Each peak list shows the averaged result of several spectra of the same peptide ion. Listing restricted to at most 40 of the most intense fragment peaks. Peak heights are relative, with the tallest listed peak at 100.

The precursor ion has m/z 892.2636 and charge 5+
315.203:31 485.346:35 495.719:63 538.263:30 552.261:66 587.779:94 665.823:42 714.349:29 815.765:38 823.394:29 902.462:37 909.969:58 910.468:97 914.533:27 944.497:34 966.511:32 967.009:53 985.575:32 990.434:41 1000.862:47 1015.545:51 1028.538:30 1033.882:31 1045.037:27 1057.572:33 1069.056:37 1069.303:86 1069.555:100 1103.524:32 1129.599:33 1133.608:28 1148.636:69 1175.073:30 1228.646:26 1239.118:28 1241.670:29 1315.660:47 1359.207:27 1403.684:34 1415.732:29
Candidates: {"IAPPDEHAASAGGLAVGILGALKAAGGLWFGWSGETGNEDQPLKK": 0.90}
Formula: C201H310N54O61
Calculated mass: 4456.2815 Da
Explained intensity: 27%
Bonds covered: 12 of 44
Source protein: Trehalose-6-phosphate synthase (otsA, P31677)
Position in protein: 11-55
Protein's organism: Escherichia coli
Stretches of unproven order: I1-G13, G17-I18, G20-A25, G26-F30, G31-S33, G34-E35, G37-Q41, P42-K45
Fragment ions:
315.203 31 unassigned
485.346 35 y4
495.719 63 unassigned
538.263 30 unassigned
552.261 66 unassigned
587.779 94 b13²⁺
665.823 42 unassigned
714.349 29 unassigned
815.765 38 unassigned
823.394 29 y15²⁺
902.462 37 unassigned
909.969 58 unassigned
910.468 97 unassigned
914.533 27 unassigned
944.497 34 unassigned
966.511 32 unassigned
967.009 53 unassigned
985.575 32 unassigned
990.434 41 unassigned
1000.862 47 y29³⁺
1015.545 51 unassigned
1028.538 30 y9
1033.882 31 y30³⁺
1045.037 27 unassigned
1057.572 33 y31³⁺
1069.056 37 unassigned
1069.303 86 unassigned
1069.555 100 unassigned
1103.524 32 y20²⁺
1129.599 33 y10
1133.608 28 unassigned
1148.636 69 unassigned
1175.073 30 unassigned
1228.646 26 unassigned
1239.118 28 unassigned
1241.670 29 unassigned
1315.660 47 y12
1359.207 27 y26²⁺
1403.684 34 unassigned
1415.732 29 y27²⁺

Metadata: Organism(s): Escherichia coli. Precursor fragmentation: HCD.